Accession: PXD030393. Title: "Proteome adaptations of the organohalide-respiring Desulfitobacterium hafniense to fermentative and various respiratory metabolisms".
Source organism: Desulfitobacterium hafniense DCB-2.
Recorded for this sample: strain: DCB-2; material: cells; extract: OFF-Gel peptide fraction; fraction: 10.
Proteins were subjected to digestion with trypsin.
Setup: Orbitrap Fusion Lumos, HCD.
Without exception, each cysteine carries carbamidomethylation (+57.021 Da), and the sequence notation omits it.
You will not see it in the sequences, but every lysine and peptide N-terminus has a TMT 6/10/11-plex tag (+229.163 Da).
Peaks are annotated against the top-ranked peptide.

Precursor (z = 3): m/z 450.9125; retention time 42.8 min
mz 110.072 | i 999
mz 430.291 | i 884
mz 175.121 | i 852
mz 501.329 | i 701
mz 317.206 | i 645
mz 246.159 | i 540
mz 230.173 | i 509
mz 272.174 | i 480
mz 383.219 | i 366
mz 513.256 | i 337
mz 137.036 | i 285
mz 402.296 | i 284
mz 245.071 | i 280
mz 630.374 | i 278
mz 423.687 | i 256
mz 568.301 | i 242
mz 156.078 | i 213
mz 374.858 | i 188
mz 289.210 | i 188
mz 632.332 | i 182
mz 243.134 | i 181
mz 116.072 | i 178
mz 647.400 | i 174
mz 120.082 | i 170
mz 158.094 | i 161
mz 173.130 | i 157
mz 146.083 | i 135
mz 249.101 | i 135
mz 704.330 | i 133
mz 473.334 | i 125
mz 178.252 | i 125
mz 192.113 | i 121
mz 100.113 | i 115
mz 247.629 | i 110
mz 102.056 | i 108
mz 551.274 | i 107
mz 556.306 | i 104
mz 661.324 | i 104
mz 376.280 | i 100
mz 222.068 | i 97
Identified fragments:
| m/z | ion |
|---|---|
| 102.056 | Imm-E |
| 110.072 | Imm-H |
| 158.094 | y1-17 |
| 175.121 | y1 |
| 192.113 | y3(2+) |
| 230.173 | whole tag |
| 246.159 | y2 |
| 247.629 | y4-17(2+) |
| 289.210 | a1 |
| 317.206 | b1 |
| 383.219 | y3 |
| 402.296 | a2 |
| 430.291 | b2 |
| 473.334 | a3 |
| 501.329 | b3 |
| 551.274 | y5-17 |
| 568.301 | y5 |
| 630.374 | b4 |
| 704.330 | y6-17 |
ID: SLAEH(ox)GQHAR (90%)
Modified residues: oxidation on H5
Error: +11.4 ppm
Cleavages seen: 8 of 9
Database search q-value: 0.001
Protein: 4Fe-4S ferredoxin iron-sulfur binding domain protein (Dhaf_2122, B8FS20)
Protein's organism: Desulfitobacterium hafniense
Neutral mass: 1349.716 Da
Order not fixed by the main ion series: G6-Q7